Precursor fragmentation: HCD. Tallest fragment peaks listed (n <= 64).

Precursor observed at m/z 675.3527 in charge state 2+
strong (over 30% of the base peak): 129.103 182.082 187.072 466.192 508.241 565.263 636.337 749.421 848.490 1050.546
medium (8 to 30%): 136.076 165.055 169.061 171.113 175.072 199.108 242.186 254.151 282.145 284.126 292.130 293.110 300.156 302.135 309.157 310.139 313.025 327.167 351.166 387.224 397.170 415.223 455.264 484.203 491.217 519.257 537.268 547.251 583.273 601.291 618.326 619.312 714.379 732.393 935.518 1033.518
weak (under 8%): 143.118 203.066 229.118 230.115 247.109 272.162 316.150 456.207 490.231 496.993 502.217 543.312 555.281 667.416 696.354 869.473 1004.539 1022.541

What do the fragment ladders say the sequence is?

Neutral mass 1348.691 Da (precursor m/z 675.3527, 2+).

The y-ion series, read from the C-terminus, with a start of 19.018 (water plus a proton):
y1 182.082: +163.064 = Y
y2 310.139: +128.057 = Q
y4 508.241: +198.102 = a gap that may be P + T (this step gives no order)
y5 636.337: +128.096 = K
y6 749.421: +113.084 = L/I
y7 848.490: +99.069 = V
y8 935.518: +87.028 = S
y9 1050.546: +115.028 = maybe D
Final y -> MH+: 299.15 = a gap that may be L/I + W (this step gives no order)

For the b series, read from the N-terminus and start from a proton (1.007):
b? 187.072: +186.065 = a gap that may be W, or A + D, or E + G (this step gives no order)
b? 300.156: +113.084 = L/I
b? 502.217: +202.061 = a gap that may be A + M, or D + S (this step gives no order)

Sequence with mass gaps: [186.065]L[115.028]SVLK[198.102]QY. Each L may be isoleucine.

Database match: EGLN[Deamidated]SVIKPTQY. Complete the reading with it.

EG weighs 186.064, for the gap of 186.065.
N[Deamidated] weighs 115.027, for the gap of 115.028.
PT weighs 198.100, for the gap of 198.102.
Calculated mass 1348.687 Da; observed 1348.691 Da.

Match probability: 0.99
Fragment annotation: 136.076 -> imm. Y, 143.118 -> int. GL-CO, 169.061 -> b_2-H2O, 171.113 -> int. GL, 175.072 -> int. N[Deamidated]S-CO, 182.082 -> y_1, 187.072 -> b_2, 199.108 -> int. PT, 203.066 -> int. N[Deamidated]S, 229.118 -> int. LN[Deamidated], 230.115 -> int. TQ, 242.186 -> int. IK, 272.162 -> a_3, 282.145 -> b_3-H2O, 284.126 -> int. N[Deamidated]SV-H2O, 292.130 -> y_2-H2O, 293.110 -> y_2-NH3, 300.156 -> b_3, 302.135 -> int. N[Deamidated]SV, 309.157 -> int. PTQ-H2O, 310.139 -> y_2, 316.150 -> int. LN[Deamidated]S, 327.167 -> int. PTQ, 397.170 -> b_4-H2O, 415.223 -> int. LN[Deamidated]SV, 455.264 -> int. KPTQ, 484.203 -> b_5-H2O, 490.231 -> y_4-H2O, 491.217 -> y_4-NH3, 502.217 -> b_5, 508.241 -> y_4, 583.273 -> b_6-H2O, 618.326 -> y_5-H2O, 619.312 -> y_5-NH3, 636.337 -> y_5, 696.354 -> b_7-H2O, 732.393 -> y_6-NH3, 749.421 -> y_6, 848.490 -> y_7, 935.518 -> y_8, 1033.518 -> y_9-NH3, 1050.546 -> y_9